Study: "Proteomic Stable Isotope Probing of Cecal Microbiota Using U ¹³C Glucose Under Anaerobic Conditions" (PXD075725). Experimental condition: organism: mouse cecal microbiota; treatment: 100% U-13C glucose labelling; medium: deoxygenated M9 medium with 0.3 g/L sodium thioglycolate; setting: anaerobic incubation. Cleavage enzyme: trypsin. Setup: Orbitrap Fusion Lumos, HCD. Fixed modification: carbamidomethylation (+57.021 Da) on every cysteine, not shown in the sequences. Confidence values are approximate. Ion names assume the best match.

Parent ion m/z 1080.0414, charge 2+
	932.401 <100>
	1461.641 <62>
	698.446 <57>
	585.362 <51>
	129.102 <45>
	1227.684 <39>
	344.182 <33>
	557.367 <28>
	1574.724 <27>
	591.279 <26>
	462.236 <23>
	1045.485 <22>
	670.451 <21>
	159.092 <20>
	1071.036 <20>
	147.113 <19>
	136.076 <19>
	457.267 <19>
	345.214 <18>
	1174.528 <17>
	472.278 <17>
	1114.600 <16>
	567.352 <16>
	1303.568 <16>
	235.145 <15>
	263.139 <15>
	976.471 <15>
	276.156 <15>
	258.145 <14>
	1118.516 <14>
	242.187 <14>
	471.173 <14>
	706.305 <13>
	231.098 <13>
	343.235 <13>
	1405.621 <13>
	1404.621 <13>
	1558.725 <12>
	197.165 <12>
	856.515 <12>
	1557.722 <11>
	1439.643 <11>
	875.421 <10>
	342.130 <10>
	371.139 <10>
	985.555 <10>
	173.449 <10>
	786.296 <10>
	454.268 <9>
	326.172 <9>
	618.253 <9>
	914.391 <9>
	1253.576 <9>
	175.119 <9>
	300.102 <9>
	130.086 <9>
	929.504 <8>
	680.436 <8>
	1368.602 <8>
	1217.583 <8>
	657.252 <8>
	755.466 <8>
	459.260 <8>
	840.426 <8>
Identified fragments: [(147.113, "y1"), (276.156, "y2"), (462.236, "y3"), (591.279, "y4"), (706.305, "y5"), (932.401, "y7"), (1045.485, "y8"), (1174.528, "y9"), (1303.568, "y10"), (1404.621, "y11"), (1461.641, "y12"), (1574.724, "y13"), (242.187, "b2"), (343.235, "b3"), (472.278, "b4"), (585.362, "b5"), (698.446, "b6"), (755.466, "b7"), (856.515, "b8"), (985.555, "b9"), (1114.600, "b10"), (1227.684, "b11"), (129.102, "y1-18"), (130.086, "y1-17"), (258.145, "y2-18"), (914.391, "y7-18"), (454.268, "b4-18"), (567.352, "b5-18"), (680.436, "b6-18"), (840.426, "b15-18^2"), (557.367, "a5"), (670.451, "a6"), (1071.036, "prec-18^2"), (231.098, "internal TE"), (326.172, "internal LTE-18"), (342.130, "internal PED"), (344.182, "internal LTE"), (457.267, "internal LTEI"), (471.173, "internal PEDE"), (657.252, "internal PEDEW"), (786.296, "internal PEDEWE"), (159.092, "imm. W"), (1405.621, "y11 iso1")]
Match: KLTEIIGTEELPEDEWEK
Certainty: firm
PTMs: none
Theoretical neutral mass: 2158.0681 Da
Intensity explained: 79%
Precursor neutral mass: 2158.068 Da
Stretches of unproven order: K1-L2, P12-E13